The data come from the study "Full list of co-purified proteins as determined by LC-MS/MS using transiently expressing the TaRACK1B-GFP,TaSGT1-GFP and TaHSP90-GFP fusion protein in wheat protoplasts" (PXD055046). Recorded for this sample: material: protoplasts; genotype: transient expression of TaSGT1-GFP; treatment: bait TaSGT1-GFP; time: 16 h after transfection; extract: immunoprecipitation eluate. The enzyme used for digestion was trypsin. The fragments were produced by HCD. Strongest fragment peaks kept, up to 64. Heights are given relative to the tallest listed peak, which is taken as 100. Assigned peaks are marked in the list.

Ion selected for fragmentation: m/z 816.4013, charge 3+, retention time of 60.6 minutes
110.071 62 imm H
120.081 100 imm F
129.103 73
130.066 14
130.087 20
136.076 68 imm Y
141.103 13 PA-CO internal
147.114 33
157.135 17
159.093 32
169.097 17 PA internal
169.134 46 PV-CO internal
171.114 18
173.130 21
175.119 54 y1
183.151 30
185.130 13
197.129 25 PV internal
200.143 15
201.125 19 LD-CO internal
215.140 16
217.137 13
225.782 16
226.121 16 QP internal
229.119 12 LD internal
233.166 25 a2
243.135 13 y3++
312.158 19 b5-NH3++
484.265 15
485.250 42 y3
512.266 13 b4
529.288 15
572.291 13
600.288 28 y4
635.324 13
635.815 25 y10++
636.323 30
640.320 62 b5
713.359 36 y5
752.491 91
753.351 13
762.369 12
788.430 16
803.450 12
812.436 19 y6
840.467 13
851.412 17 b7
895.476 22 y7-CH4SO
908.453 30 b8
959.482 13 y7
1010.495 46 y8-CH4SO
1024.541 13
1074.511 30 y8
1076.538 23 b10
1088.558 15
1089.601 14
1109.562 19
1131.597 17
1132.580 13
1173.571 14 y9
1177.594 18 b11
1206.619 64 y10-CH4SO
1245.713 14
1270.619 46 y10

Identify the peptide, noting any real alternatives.
LFNHQPNGPATPVDM[Oxidation]VLDYFR
Confidence: confident
Also possible: none

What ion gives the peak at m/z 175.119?
The peak at m/z 175.119 comes from y1, that is, the last residue (R), charge 1+.